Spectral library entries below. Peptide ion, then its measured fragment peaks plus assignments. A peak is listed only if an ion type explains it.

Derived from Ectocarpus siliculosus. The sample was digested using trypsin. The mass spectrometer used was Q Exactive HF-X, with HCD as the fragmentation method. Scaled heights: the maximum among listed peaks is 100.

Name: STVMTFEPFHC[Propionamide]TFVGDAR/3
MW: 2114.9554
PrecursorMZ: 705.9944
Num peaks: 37
158.092 6 y1-17
161.093 17 a2
171.077 27 b2-18
173.129 11 TV-28 internal
175.119 16 y1
189.087 27 b2
201.123 7 TV internal
203.121 15 VM-28 internal
221.128 16 TF-28 internal
231.116 10 VM internal
246.156 100 y2
249.124 18 TF internal
270.145 64 b3-18
277.119 8 FE internal
288.152 20 b3
378.165 6 TFE internal
382.187 8 PFH internal
418.203 13 y4
517.274 10 y5
538.751 27 y9^2
612.281 7 y10^2
660.811 68 y11^2
664.341 13 y6
716.326 22 y12-18^2
725.332 11 y12^2
765.387 21 y7
798.867 19 y13^2
849.391 38 y14^2
905.908 6 y15-18^2
906.401 11 y15-17^2
914.914 38 y15^2
939.436 41 y8
964.454 11 y16^2
1076.489 26 y9
1223.568 8 y10
1320.618 40 y11
1452.628 6 b12
Certainty: 90%

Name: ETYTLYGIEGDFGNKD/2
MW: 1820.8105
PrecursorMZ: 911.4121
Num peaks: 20
136.076 100 Y immonium
213.087 46 b2-18
231.097 9 b2
237.123 7 TY-28 internal
247.108 10 TY-18 internal
265.118 8 TY internal
376.149 51 b3-18
433.207 9 y4
477.198 25 b4-18
495.213 12 b4
580.275 21 y5
590.283 12 b5-18
752.321 17 y7
881.358 19 y8
994.448 7 y9
1034.446 6 y10-17
1051.469 42 y10
1214.533 41 y11
1327.622 10 y12
1428.669 7 y13
Certainty: 99%